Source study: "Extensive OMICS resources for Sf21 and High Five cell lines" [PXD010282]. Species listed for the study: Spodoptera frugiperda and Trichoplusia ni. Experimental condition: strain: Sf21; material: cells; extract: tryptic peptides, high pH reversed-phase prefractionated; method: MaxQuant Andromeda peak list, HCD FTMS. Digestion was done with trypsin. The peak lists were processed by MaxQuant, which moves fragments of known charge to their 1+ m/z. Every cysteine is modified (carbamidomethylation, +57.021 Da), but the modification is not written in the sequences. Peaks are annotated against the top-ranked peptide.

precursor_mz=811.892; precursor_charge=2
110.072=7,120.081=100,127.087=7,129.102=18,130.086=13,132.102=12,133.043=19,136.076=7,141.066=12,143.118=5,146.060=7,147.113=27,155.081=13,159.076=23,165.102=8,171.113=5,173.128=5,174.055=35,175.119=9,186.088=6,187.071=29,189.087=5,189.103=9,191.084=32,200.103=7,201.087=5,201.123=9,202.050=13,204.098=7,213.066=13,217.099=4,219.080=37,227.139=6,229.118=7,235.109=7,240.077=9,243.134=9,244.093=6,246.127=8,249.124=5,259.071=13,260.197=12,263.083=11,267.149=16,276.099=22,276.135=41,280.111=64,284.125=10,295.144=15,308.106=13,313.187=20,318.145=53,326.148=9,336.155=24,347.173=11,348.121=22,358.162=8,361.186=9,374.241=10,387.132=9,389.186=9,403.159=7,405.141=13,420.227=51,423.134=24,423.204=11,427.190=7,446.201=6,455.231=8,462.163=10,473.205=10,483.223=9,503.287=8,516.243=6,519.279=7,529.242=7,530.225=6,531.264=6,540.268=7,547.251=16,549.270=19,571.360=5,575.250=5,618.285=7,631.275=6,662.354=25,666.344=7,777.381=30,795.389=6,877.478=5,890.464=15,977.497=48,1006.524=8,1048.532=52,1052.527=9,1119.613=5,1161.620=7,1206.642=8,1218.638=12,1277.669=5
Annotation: y9 1048.53 | y3 420.23 | y8 977.50 | y6 777.38 | b2 187.07 | y1 147.11 | y5 662.35 | a2 159.08 | immonium C(cam) 133.04 | y4 549.27 | y1-18 129.10 | a5 547.25 | y7 890.46 | y1-17 130.09 | b3 405.14 | y11 1218.64 | y2 260.20 | b4 462.16 | b3-18 387.13 | internal DLE 358.16 | y10 1161.62 | y4-18 531.26 | b5 575.25
Best match: GEW(diox)GLASIDLECLK 90%
PTMs: dioxidation on W3 | Formula: C70H111N17O25S | Calculated monoisotopic mass: 1621.7658 Da | Stretches of unproven order: G1-E2